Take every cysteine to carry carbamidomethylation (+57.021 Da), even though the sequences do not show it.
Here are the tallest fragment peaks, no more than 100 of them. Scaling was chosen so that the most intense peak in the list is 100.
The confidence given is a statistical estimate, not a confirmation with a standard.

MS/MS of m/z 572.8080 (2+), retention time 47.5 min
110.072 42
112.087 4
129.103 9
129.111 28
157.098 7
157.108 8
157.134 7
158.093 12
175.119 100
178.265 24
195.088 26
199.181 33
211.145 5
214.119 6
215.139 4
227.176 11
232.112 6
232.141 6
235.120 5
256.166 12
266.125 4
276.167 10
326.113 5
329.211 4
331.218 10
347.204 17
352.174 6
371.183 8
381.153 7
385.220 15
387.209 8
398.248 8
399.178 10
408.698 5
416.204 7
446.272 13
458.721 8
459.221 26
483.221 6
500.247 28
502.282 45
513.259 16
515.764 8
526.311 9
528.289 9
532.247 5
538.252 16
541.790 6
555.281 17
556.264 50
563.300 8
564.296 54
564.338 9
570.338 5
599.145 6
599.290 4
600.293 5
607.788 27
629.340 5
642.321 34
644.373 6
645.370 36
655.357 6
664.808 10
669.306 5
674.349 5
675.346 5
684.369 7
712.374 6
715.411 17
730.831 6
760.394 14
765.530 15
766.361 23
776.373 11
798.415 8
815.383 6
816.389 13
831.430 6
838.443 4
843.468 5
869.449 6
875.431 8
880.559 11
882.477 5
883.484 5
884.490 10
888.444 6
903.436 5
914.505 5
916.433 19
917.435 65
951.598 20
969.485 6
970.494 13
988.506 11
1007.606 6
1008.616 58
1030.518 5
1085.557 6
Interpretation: RIDDALNATR 0.99
Mods: none
Calculated monoisotopic mass: 1143.5996 Da
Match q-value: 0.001
Protein match: Chaperonin GroEL 1 (groEL1, Q2KBZ7)
Measured neutral mass: 1143.601 Da
Interpreted peaks:
- 175.119: y1
- 276.167: y2
- 347.204: y3
- 645.370: y6
- 760.394: y7
- 875.431: y8
- 988.506: y9
- 385.220: b3
- 500.247: b4
- 684.369: b6
- 798.415: b7
- 869.449: b8
- 970.494: b9
- 157.108: y1-H2O
- 158.093: y1-NH3
- 483.221: b4-NH3
- 564.296: precursor-NH3++
- 112.087: R-NH3 immonium

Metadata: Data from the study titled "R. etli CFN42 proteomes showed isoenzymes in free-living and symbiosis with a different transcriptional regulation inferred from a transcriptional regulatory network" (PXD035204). Origin (species): Rhizobium etli CFN 42. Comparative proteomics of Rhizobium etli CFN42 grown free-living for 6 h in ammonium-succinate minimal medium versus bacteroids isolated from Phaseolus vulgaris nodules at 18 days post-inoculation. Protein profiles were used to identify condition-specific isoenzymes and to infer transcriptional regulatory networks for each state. The sample: strain: CFN42; material: free-living cells; setting: free-living culture; time: 6 h growth; medium: minimal medium with ammonium chloride and succinate. Protease: trypsin. Instrument: LTQ (fragmentation by HCD).